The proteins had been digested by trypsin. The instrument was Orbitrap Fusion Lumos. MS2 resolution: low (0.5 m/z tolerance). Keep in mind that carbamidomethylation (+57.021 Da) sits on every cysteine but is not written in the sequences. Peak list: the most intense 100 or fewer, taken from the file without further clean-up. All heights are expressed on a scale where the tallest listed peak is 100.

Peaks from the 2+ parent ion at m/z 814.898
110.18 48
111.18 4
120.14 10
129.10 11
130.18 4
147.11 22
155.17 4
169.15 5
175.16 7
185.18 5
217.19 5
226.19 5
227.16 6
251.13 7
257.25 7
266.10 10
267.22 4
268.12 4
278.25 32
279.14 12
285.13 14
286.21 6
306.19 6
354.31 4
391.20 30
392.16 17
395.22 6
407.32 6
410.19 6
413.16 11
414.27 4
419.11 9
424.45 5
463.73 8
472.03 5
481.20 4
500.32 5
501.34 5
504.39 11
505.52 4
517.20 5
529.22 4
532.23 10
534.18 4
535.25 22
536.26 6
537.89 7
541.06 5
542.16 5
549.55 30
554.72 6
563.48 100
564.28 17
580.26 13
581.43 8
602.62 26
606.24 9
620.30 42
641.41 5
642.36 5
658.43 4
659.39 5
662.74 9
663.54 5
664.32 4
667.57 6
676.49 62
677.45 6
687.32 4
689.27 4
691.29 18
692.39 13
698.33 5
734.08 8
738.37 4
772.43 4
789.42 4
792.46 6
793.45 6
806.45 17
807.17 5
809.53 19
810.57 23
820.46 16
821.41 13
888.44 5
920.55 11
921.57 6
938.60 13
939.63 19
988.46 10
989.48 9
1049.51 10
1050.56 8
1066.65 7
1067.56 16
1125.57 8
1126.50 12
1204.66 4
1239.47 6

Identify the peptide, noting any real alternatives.
#1 YDFHQEPAHILMK [99%]

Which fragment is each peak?
imm. H at 110.18; imm. F at 120.14; y1-H2O at 129.10; y1 at 147.11; a2 at 251.13; y2 at 278.25; b2 at 279.14; y3 at 391.20; y4 at 504.39; y4 13C at 505.52; a4 at 535.25; b9 2+ at 563.48; y10 2+ at 602.62; y5 at 641.41; b5 at 691.29; y7 at 809.53; b6 at 820.46; y8-H2O at 920.55; y8 at 938.60; b8 at 988.46; y9-NH3 at 1049.51; y9-NH3 13C at 1050.56; y9 at 1066.65; b9 at 1125.57